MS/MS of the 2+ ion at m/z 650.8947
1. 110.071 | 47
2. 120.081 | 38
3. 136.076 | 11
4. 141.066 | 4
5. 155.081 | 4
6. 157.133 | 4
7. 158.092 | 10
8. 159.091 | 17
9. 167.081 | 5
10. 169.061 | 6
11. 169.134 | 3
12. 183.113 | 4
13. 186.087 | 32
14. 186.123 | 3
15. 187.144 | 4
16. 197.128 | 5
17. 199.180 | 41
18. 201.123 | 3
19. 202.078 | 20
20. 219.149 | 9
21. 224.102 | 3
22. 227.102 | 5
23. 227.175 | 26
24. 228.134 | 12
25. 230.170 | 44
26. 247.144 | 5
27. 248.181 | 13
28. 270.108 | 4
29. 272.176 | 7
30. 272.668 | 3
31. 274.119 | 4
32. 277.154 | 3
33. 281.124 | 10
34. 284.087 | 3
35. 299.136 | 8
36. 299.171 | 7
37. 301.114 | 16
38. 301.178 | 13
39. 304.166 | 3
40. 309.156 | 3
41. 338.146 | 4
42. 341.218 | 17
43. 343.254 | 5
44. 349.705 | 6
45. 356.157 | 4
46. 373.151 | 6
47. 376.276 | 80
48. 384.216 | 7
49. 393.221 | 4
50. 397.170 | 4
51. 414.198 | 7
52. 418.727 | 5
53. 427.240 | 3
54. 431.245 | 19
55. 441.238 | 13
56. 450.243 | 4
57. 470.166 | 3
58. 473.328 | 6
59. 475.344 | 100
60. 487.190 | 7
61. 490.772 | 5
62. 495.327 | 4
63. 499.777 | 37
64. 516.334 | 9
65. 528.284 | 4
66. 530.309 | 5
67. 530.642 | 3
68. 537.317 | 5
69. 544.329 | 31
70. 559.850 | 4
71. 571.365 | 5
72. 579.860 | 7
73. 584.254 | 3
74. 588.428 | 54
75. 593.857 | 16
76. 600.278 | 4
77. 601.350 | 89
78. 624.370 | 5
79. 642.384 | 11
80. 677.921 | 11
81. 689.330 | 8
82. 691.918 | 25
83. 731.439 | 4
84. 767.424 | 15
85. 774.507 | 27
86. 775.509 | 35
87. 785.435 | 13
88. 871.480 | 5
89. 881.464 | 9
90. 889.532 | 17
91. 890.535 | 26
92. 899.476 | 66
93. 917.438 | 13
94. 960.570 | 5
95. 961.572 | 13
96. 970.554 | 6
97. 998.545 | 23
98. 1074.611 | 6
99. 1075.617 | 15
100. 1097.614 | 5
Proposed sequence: ILNADWIVK[+229.1629], probability 0.99
Molecular formula: C59[13C]4H102N13[15N]O15; Precursor mass error: -0.4 ppm; Share of listed intensity explained: 35%; Neutral mass: 1299.775 Da; Order taken from the database: none
What each peak is:
159.091: imm W
199.180: a2
227.175: b2
230.170: whole tag
299.171: internal-LNA
301.114: internal-NAD
341.218: b3
373.151: internal-ADW
376.276: y1
414.198: internal-LNAD
475.344: y2
487.190: internal-NADW
588.428: y3
642.384: precursor-NH3++
774.507: y4
889.532: y5
960.570: y6
1074.611: y7

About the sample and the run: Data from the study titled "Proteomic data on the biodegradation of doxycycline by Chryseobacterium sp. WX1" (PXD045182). The specimen is from Chryseobacterium sp. P567. Sample details: strain: WX1; material: cells; time: 24 h; medium: doxycycline degradation medium. Cleavage enzyme: trypsin. Measured on Orbitrap Exploris 480 (HCD).